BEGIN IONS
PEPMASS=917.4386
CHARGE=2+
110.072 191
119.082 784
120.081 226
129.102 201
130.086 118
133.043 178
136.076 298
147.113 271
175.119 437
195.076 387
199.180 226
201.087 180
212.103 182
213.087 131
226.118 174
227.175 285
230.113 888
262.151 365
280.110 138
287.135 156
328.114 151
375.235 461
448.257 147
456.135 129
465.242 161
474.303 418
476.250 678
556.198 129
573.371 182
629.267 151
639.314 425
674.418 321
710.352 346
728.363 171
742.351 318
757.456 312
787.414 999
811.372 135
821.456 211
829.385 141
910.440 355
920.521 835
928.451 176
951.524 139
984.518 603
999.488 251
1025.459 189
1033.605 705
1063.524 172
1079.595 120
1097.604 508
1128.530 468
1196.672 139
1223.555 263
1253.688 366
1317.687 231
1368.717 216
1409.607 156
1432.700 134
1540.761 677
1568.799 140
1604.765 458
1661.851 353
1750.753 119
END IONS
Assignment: TQGDDGYLYM[Oxidation]TVVLSR
Match probability: 0.99
Calculated monoisotopic mass: 1832.8615 Da
Intensity explained: 48%
Backbone bonds with an ion: 12 of 15
Neutral mass: 1832.863 Da
Marked peaks: 175.119 [y1]; 262.151 [y2]; 375.235 [y3]; 474.303 [y4]; 573.371 [y5]; 674.418 [y6]; 821.456 [y7]; 984.518 [y8]; 1097.604 [y9]; 1317.687 [y11]; 1604.765 [y14]; 230.113 [b2]; 287.135 [b3]; 757.456 [y7-CH4SO]; 920.521 [y8-CH4SO]; 1033.605 [y9-CH4SO]; 1079.595 [y9-H2O]; 1196.672 [y10-CH4SO]; 1253.688 [y11-CH4SO]; 1368.717 [y12-CH4SO]; 1540.761 [y14-CH4SO]; 212.103 [b2-H2O]; 213.087 [b2-NH3]; 556.198 [b6-H2O]; 136.076 [immonium Y]

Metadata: The study's record names Spodoptera frugiperda and Trichoplusia ni. Recorded for this sample: strain: Sf21; material: cells; extract: tryptic peptides, high pH reversed-phase prefractionated; method: MaxQuant Andromeda peak list, HCD FTMS. Proteins were subjected to digestion with trypsin. Peaks come from MaxQuant's processed lists, in which most multiply charged fragments are given as 1+.